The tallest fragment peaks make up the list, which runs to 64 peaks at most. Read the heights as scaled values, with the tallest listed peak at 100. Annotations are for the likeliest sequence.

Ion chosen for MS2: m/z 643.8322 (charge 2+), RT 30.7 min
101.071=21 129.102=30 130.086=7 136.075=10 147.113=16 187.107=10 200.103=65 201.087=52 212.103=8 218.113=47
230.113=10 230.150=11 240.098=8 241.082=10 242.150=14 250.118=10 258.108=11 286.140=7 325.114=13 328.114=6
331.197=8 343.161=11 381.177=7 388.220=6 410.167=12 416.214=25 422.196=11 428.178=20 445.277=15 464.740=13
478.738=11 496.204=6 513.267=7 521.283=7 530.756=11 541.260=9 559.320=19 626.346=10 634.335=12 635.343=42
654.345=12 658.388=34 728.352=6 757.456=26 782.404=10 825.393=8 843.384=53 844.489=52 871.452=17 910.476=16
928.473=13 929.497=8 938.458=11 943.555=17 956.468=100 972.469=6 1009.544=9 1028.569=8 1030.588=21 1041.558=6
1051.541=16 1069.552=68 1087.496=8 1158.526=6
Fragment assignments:
y2 +QA 218.113
y3 +I 331.197
y9 871.452
b2 +TK 230.150
b4 +GE 416.214
b5 +P 513.267
b8 +GTG 728.352
b9 +D 843.384
b9++ 422.196
b10 +I 956.468
b10++ 478.738
b11 +I 1069.552
y2-H2O 200.103
y2-NH3 201.087
b10-H2O 938.458
b11-H2O 1051.541
a4 388.220
a10 928.473
a11 1041.558
GDI internal 286.140
PGTGD internal 428.178
PGTGDI internal 541.260
imm(Q) 101.071
Rank 1: TKGEPGTGDIIQA [very high, 99%]
PTMs: none; Chemical formula: C54H91N15O21; Theoretical neutral mass: 1285.6514 Da; Matched intensity: 51%; Backbone bonds with an ion: 7 of 12; From protein: Pyridoxal 5'-phosphate synthase subunit PdxS (pdxS, A0A0S3UJQ7); Residues: 147-159; Taxon: Prevotella intermedia; Observed mass: 1285.650 Da

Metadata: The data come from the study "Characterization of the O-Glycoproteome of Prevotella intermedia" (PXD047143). The sample derives from Prevotella intermedia ATCC 25611 = DSM 20706. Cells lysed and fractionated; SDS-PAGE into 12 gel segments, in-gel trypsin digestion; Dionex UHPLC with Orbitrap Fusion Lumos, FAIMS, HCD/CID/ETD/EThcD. Conditions of this sample: strain: ATCC 25611. Proteins were proteolysed with trypsin. Instrument: Orbitrap Fusion Lumos.